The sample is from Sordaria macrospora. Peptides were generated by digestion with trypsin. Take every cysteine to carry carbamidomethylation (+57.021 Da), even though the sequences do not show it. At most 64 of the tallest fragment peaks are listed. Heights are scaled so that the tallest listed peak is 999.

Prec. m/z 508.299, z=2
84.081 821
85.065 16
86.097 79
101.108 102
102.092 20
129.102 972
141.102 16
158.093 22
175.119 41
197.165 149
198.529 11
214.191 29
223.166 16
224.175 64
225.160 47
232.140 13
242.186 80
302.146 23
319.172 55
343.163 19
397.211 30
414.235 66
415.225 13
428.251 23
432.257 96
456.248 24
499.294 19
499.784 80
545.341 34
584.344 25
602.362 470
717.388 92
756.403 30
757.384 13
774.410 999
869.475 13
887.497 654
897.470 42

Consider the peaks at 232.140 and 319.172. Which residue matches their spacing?
Peak-to-peak difference 87.032; matches serine (S), residue mass 87.032.

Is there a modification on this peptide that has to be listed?
No, there is none to report.

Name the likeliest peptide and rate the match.
KLGDGLLSGR 0.99

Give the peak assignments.
84.081 = K-17 immonium; 86.097 = L/I immonium; 101.108 = a1; 158.093 = y1-17; 175.119 = y1; 214.191 = a2; 224.175 = b2-18; 225.160 = b2-17; 232.140 = y2; 242.186 = b2; 302.146 = y3-17; 319.172 = y3; 343.163 = int LGDG; 397.211 = b4-17; 414.235 = b4; 415.225 = y4-17; 432.257 = y4; 499.294 = prec-18(2+); 499.784 = prec-17(2+); 545.341 = y5; 584.344 = b6; 602.362 = y6; 717.388 = y7; 756.403 = y8-18; 757.384 = y8-17; 774.410 = y8; 887.497 = y9

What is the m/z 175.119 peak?
Ion y1 is the peak at m/z 175.119: the last residue (R), charge 1+.